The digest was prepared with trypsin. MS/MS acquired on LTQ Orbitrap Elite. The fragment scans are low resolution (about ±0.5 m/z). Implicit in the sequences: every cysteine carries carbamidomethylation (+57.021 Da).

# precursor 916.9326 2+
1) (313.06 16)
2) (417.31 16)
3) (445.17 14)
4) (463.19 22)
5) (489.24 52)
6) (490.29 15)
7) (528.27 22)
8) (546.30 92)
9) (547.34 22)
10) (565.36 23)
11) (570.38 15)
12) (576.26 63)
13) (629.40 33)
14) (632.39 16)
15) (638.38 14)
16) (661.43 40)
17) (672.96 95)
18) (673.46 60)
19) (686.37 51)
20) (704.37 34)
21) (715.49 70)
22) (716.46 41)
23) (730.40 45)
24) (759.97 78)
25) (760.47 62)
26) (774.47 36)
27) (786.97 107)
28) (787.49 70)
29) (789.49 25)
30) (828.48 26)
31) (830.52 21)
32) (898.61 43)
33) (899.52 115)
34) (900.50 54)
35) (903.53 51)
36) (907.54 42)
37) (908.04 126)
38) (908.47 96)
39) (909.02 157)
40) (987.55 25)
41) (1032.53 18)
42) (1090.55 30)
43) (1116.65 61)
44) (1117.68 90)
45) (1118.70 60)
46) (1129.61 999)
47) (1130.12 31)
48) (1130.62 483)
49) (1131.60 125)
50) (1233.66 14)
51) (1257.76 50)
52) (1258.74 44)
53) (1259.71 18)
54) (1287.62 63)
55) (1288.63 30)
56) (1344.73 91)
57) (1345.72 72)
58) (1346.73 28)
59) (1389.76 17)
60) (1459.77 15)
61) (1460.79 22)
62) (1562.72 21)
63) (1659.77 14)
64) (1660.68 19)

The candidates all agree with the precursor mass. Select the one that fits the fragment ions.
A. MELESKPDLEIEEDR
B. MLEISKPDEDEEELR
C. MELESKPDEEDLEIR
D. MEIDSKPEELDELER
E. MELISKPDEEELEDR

D
Looking at matched b and y ions, we get 5 for A, 9 for B, 6 for C, 19 for D and 8 for E.

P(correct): 0.99
What each peak is:
417.31 y3
489.24 b4
490.29 b4 M+1
528.27 y4-H2O
546.30 y4
547.34 y4 M+1
565.36 y9^2
576.26 b5
629.40 y10^2
661.43 y5
672.96 y11^2
686.37 b6-H2O
704.37 b6
730.40 y12^2
774.47 y6
786.97 y13^2
903.53 y7
908.04 p-H2O^2
1032.53 y8
1129.61 y9
1257.76 y10
1258.74 y10 M+1
1287.62 b11
1288.63 b11 M+1
1344.73 y11
1345.72 y11 M+1
1459.77 y12